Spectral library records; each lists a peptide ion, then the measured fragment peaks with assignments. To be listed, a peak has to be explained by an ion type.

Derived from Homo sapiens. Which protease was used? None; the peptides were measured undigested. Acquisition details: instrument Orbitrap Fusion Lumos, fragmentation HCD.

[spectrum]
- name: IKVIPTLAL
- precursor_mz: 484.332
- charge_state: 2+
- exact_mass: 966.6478
#Peak m/z | I | annotation
132.102 | 100.0 | y1
203.139 | 75.8 | y2
341.255 | 47.3 | b3
454.340 | 47.9 | b4
514.323 | 91.7 | y5
634.431 | 66.3 | b6-H2O
652.437 | 93.0 | b6
765.523 | 73.3 | b7
836.557 | 40.8 | b8
Confidence: 0.98

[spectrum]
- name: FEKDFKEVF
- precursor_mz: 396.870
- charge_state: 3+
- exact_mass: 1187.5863
#Peak m/z | I | annotation
120.081 | 100.0 | imm. F
166.086 | 26.2 | y1
249.123 | 12.0 | a2
265.155 | 1.3 | y2
276.171 | 2.5 | FK internal
277.118 | 4.2 | b2
355.160 | 3.1 | EKD-H2O internal
357.214 | 1.8 | KEV internal
373.173 | 1.7 | EKD internal
387.204 | 1.8 | b3-H2O
391.199 | 2.1 | parent-NH3^3
405.215 | 2.0 | b3
453.720 | 2.6 | b7-H2O^2
462.728 | 2.9 | b7^2
502.230 | 6.6 | b4-H2O
504.283 | 1.3 | y4-H2O
512.261 | 1.8 | b8^2
519.293 | 3.6 | KDFK internal
520.241 | 9.5 | b4
522.294 | 1.1 | y4
667.313 | 3.1 | b5
795.402 | 2.1 | b6
906.433 | 2.8 | b7-H2O
924.449 | 1.2 | b7
Confidence: 0.99

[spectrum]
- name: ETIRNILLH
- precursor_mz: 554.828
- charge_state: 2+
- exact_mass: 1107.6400
#Peak m/z | I | annotation
110.071 | 19.4 | imm. H
156.077 | 100.0 | y1
215.139 | 1.3 | TI internal
231.098 | 1.0 | b2
251.150 | 3.5 | y2-H2O
269.161 | 22.2 | y2
364.209 | 3.7 | b6^2
382.245 | 3.0 | y3
420.750 | 1.7 | b7^2
490.305 | 2.9 | y8^2
500.282 | 2.2 | b4
545.823 | 11.3 | parent-H2O^2
596.315 | 2.0 | b5-H2O
609.373 | 1.4 | y5
614.326 | 3.9 | b5
699.416 | 4.6 | a6
709.400 | 1.1 | b6-H2O
727.411 | 16.8 | b6
748.449 | 1.2 | y6-NH3
812.500 | 10.5 | a7
822.486 | 3.2 | b7-H2O
840.495 | 51.9 | b7
878.561 | 1.5 | y7
925.584 | 39.0 | a8
935.567 | 5.8 | b8-H2O
953.579 | 98.1 | b8
Confidence: 0.99

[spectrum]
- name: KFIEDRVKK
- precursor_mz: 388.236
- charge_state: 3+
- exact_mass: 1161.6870
#Peak m/z | I | annotation
120.081 | 30.8 | imm. F
129.102 | 100.0 | y1-H2O
130.086 | 18.5 | y1-NH3
147.113 | 24.0 | y1
323.208 | 7.7 | y5^2
444.269 | 25.9 | y7^2
499.300 | 12.3 | DRVK internal
517.804 | 24.6 | y8^2
518.306 | 26.4 | b4
645.405 | 11.9 | y5
756.436 | 16.3 | y6-H2O
757.428 | 18.0 | y6-NH3
774.445 | 54.2 | y6
887.534 | 10.3 | y7
Confidence: 0.99

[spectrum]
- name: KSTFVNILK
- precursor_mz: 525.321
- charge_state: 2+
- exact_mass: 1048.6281
#Peak m/z | I | annotation
120.081 | 11.8 | imm. F
129.102 | 98.6 | y1-H2O
130.086 | 11.1 | y1-NH3
147.113 | 29.2 | y1
189.087 | 8.7 | ST internal
198.124 | 12.9 | b2-H2O
199.108 | 4.8 | b2-NH3
199.181 | 6.8 | IL-CO internal
216.135 | 5.4 | b2
227.176 | 4.3 | IL internal
260.197 | 24.7 | y2
327.203 | 11.3 | VNI internal
373.282 | 9.0 | y3
462.234 | 6.0 | TFVN internal
487.326 | 11.2 | y4
516.316 | 15.8 | parent-H2O^2
516.810 | 42.1 | parent-NH3^2
563.324 | 5.9 | b5
586.393 | 11.8 | y5
659.353 | 5.1 | b6-H2O
660.337 | 8.7 | b6-NH3
677.361 | 21.6 | b6
733.462 | 23.4 | y6
773.421 | 7.7 | b7-NH3
790.448 | 33.5 | b7
834.510 | 49.7 | y7
885.522 | 10.3 | b8-H2O
886.508 | 6.4 | b8-NH3
903.531 | 24.1 | b8
921.541 | 100.0 | y8
Confidence: 0.99